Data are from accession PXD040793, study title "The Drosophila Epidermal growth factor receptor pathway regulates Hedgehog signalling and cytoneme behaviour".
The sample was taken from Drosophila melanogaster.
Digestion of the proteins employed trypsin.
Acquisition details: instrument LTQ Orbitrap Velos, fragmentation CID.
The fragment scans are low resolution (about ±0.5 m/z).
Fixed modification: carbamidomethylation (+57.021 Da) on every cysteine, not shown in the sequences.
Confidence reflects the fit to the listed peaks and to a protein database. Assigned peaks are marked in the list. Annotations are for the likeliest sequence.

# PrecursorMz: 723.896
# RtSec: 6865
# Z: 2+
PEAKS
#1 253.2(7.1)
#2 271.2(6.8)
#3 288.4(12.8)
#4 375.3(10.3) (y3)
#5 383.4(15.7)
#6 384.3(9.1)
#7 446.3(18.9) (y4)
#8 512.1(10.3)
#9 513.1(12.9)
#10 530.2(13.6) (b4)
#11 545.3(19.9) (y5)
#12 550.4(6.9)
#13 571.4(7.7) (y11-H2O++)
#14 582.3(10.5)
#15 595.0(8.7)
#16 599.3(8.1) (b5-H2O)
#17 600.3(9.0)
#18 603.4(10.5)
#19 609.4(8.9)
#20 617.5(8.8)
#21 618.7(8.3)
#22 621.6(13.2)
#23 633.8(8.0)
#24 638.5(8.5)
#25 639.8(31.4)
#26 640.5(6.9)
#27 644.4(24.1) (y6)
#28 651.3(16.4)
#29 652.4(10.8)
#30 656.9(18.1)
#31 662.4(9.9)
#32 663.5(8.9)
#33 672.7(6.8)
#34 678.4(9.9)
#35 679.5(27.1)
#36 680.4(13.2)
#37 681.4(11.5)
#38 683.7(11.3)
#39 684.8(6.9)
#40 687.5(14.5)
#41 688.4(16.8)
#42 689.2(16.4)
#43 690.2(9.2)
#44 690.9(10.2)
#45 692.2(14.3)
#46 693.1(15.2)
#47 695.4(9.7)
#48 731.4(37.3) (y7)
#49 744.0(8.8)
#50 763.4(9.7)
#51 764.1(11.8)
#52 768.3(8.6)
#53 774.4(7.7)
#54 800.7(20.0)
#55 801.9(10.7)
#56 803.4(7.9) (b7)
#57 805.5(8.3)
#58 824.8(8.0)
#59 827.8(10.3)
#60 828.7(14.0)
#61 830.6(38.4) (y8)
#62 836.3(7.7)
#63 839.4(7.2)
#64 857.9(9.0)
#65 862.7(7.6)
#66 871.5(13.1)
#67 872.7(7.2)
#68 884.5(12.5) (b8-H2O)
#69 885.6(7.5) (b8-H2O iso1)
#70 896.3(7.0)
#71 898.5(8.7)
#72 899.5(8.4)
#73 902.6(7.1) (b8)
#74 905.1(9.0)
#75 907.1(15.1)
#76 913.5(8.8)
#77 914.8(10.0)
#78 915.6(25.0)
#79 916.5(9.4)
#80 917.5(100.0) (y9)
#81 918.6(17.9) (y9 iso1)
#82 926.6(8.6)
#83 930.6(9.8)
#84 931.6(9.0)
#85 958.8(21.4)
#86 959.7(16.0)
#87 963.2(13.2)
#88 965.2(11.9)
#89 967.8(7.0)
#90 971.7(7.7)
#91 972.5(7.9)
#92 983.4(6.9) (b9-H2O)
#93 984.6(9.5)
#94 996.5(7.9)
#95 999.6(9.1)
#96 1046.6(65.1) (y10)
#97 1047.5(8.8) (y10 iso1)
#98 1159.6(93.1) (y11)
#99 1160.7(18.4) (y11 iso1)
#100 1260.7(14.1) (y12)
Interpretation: WTLESVSVVALDK
Confidence: 0.99
PTMs: none
Chemical formula: C66H107N15O21
Explained intensity: 38%
Cleavages seen: 10 of 12
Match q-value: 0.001
Observed mass: 1445.777 Da
Residues the ladder does not order: L11-K13